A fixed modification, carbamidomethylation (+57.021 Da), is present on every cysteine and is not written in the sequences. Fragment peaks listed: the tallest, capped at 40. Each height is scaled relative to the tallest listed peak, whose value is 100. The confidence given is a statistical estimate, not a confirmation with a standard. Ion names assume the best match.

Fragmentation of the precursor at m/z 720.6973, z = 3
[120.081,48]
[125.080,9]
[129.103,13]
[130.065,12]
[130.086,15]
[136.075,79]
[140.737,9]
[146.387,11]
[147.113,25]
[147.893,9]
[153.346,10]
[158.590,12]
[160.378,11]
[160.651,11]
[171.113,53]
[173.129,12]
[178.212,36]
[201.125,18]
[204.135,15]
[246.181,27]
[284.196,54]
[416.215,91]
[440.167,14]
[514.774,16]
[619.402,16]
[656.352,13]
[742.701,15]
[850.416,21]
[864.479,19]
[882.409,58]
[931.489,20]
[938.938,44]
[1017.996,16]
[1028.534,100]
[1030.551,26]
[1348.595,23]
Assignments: y1 = 147.113, y2 = 204.135, y4 = 416.215, y17^2+ = 882.409, y18^2+ = 938.938, b2 = 171.113, b3 = 284.196, y1-H2O = 129.103, y1-NH3 = 130.086
Likeliest peptide: VALLGGGRPWSM[Oxidation]SSSLEPDGK - 90%
Modified residues: oxidation on M12
Calculated monoisotopic mass: 2159.0681 Da
Precursor mass error: +0.9 ppm
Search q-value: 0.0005
Neutral mass: 2159.070 Da

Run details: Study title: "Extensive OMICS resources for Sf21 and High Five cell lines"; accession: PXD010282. Species in the dataset: Spodoptera frugiperda and Trichoplusia ni. Sample conditions: strain: High Five; material: cells; extract: tryptic peptides, high pH reversed-phase prefractionated; method: MaxQuant Andromeda peak list, HCD FTMS. Proteins were digested with trypsin. Note that fragments of known charge are reported as if singly charged.